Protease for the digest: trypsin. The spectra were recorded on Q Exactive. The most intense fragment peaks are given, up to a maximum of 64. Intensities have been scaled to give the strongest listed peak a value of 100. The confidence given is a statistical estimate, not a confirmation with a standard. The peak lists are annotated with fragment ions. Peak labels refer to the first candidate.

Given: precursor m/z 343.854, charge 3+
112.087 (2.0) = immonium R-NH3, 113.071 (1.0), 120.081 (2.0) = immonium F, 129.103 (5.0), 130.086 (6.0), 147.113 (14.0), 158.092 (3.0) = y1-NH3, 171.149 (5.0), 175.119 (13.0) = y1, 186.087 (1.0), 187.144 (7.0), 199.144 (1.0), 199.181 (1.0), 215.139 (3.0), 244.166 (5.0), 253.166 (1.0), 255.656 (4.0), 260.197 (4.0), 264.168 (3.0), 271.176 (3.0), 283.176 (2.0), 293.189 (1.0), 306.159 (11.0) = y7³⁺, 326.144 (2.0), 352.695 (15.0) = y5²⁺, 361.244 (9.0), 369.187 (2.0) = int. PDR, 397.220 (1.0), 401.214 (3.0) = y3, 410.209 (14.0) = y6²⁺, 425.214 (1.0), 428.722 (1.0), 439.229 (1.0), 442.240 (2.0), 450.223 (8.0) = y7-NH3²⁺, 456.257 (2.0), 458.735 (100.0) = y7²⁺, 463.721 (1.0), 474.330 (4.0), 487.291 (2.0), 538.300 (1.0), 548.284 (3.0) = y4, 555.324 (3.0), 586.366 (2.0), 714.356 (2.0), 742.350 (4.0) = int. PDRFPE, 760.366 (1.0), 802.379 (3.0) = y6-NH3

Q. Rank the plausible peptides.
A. IPDRFPER
P(correct): 99%